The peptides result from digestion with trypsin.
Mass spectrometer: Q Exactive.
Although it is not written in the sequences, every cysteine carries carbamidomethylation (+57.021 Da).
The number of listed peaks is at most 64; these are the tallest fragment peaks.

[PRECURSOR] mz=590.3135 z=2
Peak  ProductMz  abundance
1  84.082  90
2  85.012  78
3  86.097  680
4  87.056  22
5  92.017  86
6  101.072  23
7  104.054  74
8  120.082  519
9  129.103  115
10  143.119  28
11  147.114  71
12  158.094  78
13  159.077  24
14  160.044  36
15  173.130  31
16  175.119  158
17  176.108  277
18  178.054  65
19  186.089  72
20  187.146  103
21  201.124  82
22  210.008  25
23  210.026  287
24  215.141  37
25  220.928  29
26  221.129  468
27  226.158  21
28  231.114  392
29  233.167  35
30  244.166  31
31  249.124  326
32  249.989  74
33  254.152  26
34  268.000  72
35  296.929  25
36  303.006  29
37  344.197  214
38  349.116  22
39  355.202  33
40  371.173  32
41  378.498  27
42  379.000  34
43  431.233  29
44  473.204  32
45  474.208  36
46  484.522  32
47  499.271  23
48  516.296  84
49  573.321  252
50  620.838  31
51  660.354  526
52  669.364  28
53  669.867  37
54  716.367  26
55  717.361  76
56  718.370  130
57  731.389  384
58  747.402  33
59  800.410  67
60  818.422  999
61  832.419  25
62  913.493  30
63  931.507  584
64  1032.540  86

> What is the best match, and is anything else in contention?
#1 FTLSASGPMLR, almost certain, 99%

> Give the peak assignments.
86.097 = imm. L/I | 104.054 = imm. M | 120.082 = imm. F | 158.094 = y(1)-NH3 | 159.077 = int(SA) | 173.130 = int(LS-CO) | 175.119 = y(1) | 187.146 = int(TL-CO) | 201.124 = int(LS) | 215.141 = int(TL) | 221.129 = a(2) | 231.114 = b(2)-H2O | 249.124 = b(2) | 344.197 = b(3)-H2O | 431.233 = b(4)-H2O | 499.271 = y(4)-NH3 | 516.296 = y(4) | 573.321 = y(5) | 660.354 = y(6) | 731.389 = y(7) | 800.410 = y(8)-H2O | 818.422 = y(8) | 913.493 = y(9)-H2O | 931.507 = y(9)